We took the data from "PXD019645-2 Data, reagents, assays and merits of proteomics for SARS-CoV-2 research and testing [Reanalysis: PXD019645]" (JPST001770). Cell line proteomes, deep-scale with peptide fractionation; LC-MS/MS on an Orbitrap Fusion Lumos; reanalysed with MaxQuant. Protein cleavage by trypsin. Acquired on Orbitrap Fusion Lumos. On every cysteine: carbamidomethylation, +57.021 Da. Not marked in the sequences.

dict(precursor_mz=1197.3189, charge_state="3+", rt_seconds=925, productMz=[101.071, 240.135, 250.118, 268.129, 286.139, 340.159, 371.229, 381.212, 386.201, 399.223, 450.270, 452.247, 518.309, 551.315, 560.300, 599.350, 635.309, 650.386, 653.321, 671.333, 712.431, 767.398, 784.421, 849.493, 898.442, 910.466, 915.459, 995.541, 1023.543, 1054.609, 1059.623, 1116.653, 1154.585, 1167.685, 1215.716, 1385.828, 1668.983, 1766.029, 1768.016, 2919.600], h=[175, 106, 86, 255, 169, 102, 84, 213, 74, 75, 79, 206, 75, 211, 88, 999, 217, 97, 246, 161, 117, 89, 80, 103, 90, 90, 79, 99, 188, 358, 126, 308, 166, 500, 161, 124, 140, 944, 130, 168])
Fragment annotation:
101.071: Imm-Q
240.135: internal PAA
268.129: internal PST-H2O
286.139: internal PST
340.159: internal PQN
381.212: internal PPSV
399.223: internal PSTI
450.270: internal PAAPL
452.247: internal PPSVA
551.315: internal PAAPLT
599.350: y5
653.321: b7-H2O
671.333: b7
712.431: y6
849.493: y7
910.466: b10
1059.623: y9
1116.653: y10
1215.716: y11
1385.828: y13
1668.983: y16
1766.029: y17
2919.600: y29
Match: GSQPSTIPAAPLTTNSGLMPPSVAVVGPLHIPQNIK
Probability: 90%
Calculated monoisotopic mass: 3588.9338 Da
Matched intensity: 68%
Bond coverage: 11 of 35
Measured neutral mass: 3588.935 Da
Order not shown by the fragments: G1-I7, P8-A10, P11-M19, P21-V23, A24-V25, P28-L29, P32-K36